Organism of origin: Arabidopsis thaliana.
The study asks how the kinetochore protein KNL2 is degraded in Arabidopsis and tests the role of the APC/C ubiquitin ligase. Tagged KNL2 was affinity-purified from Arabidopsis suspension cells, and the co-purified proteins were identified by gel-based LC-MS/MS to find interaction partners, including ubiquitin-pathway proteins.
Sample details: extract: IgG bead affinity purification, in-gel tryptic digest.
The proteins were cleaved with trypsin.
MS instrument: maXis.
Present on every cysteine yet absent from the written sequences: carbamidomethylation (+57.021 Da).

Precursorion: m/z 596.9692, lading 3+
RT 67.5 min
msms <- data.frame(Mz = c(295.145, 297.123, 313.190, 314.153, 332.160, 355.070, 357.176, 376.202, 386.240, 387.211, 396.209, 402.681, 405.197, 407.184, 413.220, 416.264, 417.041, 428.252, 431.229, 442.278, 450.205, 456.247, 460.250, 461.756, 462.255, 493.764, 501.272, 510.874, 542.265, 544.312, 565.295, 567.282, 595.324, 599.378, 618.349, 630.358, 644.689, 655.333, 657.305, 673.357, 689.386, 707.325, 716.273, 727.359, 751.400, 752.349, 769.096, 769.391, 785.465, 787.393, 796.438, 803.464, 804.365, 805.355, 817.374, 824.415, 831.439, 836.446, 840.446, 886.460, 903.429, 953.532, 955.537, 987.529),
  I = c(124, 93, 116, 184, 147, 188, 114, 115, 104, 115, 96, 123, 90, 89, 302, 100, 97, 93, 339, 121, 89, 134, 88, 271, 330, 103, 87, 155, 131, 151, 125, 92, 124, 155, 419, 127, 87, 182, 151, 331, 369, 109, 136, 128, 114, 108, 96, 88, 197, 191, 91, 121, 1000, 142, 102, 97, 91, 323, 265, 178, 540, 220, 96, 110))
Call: (+26.02)-FGTVLENVVFDEHTR
Posterior probability: 0.90
Calculated monoisotopic mass: 1787.8842 Da | Intensity explained: 39%
Peak assignments: 413.220 = y3, 542.265 = y4, 657.305 = y5, 804.365 = y6, 402.681 = y6^2+, 903.429 = y7, 332.160 = b3, 431.229 = b4, 544.312 = b5, 673.357 = b6, 787.393 = b7, 886.460 = b8, 314.153 = b3-H2O, 655.333 = b6-H2O, 769.391 = b7-H2O, 357.176 = int(LEN), 456.247 = int(VLEN)